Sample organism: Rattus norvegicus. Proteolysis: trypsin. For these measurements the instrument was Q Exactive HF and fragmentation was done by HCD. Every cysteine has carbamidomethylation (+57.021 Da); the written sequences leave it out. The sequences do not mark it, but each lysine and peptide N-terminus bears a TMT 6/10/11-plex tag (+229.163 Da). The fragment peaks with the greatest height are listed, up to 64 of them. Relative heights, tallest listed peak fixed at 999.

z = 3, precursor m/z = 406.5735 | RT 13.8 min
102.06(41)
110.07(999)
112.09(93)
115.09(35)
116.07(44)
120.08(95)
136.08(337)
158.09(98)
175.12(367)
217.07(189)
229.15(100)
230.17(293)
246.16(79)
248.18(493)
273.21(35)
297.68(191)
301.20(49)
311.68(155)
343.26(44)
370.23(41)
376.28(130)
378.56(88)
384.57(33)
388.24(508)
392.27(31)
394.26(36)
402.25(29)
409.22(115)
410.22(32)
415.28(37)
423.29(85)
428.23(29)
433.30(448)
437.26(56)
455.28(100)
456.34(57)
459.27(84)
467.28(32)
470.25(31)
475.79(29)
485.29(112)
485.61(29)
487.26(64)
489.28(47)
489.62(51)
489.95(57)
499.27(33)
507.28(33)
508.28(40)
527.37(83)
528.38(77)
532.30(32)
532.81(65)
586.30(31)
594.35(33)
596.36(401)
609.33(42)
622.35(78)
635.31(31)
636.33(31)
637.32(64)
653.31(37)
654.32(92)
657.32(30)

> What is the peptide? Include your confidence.
ASPHYGK
Estimated probability: 0.99
Runners-up: none in contention

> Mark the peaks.
110.07 → H immonium
136.08 → Y immonium
230.17 → tag ion
273.21 → a1
301.20 → b1
311.68 → b4^2
370.23 → b2-H2O
376.28 → y1
388.24 → b2
433.30 → y2
467.28 → b3-H2O
485.29 → b3
594.35 → a4
596.36 → y3
622.35 → b4